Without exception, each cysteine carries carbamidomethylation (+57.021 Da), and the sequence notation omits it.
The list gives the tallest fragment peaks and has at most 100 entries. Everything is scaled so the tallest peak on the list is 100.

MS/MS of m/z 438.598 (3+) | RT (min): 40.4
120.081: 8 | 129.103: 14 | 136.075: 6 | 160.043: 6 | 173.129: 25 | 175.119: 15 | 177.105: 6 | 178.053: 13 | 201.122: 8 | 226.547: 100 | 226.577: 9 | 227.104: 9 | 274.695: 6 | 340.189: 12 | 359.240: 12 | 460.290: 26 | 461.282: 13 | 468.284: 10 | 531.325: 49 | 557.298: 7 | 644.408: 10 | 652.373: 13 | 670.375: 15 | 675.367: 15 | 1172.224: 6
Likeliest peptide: TTKPELIATAIR (very strong, 99%)
Modified residues: none; Theoretical neutral mass: 1312.7715 Da; Matched intensity: 38%; Cleavages seen: 6 of 11; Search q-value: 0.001; Precursor neutral mass: 1312.772 Da; Order not fixed by the main ion series: T1-E5, A10-I11
Identified fragments: 175.119 -> y1; 359.240 -> y3; 460.290 -> y4; 531.325 -> y5; 644.408 -> y6; 557.298 -> b5; 670.375 -> b6; 340.189 -> int(PEL); 468.284 -> int(KPEL)

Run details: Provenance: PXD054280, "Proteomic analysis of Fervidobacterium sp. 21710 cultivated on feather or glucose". Sample conditions: organism: Fervidobacterium sp; strain: DSM 21710; genome: CP126500. The proteins had been digested by trypsin. The measurements were made on Orbitrap Exploris 480.